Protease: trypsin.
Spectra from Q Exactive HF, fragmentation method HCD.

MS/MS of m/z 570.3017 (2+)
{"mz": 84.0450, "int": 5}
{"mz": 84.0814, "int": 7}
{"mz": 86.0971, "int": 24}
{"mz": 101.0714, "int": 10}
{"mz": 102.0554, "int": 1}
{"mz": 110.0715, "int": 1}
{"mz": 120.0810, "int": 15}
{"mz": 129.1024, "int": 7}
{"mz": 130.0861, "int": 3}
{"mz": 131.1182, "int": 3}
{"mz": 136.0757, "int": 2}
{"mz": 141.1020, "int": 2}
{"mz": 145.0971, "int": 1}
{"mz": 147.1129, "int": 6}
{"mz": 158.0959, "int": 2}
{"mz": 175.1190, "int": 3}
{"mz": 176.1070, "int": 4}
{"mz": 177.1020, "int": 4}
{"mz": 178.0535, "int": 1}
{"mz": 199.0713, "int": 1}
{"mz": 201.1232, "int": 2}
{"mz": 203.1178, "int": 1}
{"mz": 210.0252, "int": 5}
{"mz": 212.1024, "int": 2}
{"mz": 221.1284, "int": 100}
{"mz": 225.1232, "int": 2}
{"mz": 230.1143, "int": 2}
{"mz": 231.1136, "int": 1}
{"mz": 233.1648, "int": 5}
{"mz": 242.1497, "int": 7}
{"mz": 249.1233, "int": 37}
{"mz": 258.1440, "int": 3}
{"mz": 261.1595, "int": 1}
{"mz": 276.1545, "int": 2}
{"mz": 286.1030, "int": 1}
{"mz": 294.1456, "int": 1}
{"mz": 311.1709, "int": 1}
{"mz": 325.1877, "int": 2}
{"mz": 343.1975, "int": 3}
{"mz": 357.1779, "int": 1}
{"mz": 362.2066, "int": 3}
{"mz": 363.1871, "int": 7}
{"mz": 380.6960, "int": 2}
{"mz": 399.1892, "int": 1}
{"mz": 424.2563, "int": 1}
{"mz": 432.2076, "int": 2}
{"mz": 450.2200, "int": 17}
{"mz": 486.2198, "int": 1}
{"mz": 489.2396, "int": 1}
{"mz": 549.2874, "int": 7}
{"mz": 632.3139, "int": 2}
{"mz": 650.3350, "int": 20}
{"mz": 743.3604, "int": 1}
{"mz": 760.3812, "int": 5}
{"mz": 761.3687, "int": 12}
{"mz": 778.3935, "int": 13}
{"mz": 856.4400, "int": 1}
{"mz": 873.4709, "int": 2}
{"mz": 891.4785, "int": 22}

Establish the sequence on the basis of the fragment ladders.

The precursor has m/z 570.3017 and charge 2+, which gives a neutral mass of 1138.589 Da.

Reading the y ions from the C-terminus, with water plus a proton (19.018) as the start:
y1 147.1129: +128.0951 = K
y2 276.1545: +129.0416 = E
y3 363.1871: +87.0326 = S
y4 450.2200: +87.0329 = S
y5 549.2874: +99.0674 = V
y6 650.3350: +101.0476 = T
y7 778.3935: +128.0585 = Q
y8 891.4785: +113.0850 = L/I
Gap between the last y ion and the whole peptide (MH+): 248.12 = a gap that could be F + T

b series read N-terminus first; origin at a proton (1.007):
b2 249.1233: +248.1160 = a gap that could be F + T
b3 362.2066: +113.0833 = L/I

Reading, N- to C-terminus: <gap 248.1160>LQTVSSEK (unresolved stretches are given as masses). I and L are not distinguished.

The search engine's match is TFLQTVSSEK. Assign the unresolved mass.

248.1160 = TF (calculated 248.116)
The peptide's calculated mass is 1138.587 Da.

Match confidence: firm
Peak labels: {"y1 +K": 147.11, "y2 +E": 276.15, "y3 +S": 363.19, "y4 +S": 450.22, "y5 +V": 549.29, "y6 +T": 650.34, "y7 +Q": 778.39, "y8 +L": 891.48, "b2 +TF": 249.12, "b3 +L": 362.21, "y1-H2O": 129.10, "y1-NH3": 130.09, "y2-H2O": 258.14, "y4-H2O": 432.21, "y7-NH3": 761.37, "y7-H2O 2+": 380.70, "y8-H2O": 873.47, "b2-H2O": 231.11, "b7-NH3": 760.38, "a2": 221.13, "internal TV": 201.12, "internal QT-H2O": 212.10, "internal QT": 230.11, "internal FL-CO": 233.16, "internal LQ": 242.15, "internal FL": 261.16, "internal LQT-H2O": 325.19, "internal LQT": 343.20, "imm(E-H2O)": 84.05, "imm(K-NH3)": 84.08, "imm(L/I)": 86.10, "imm(Q)": 101.07, "imm(E)": 102.06, "imm(F)": 120.08}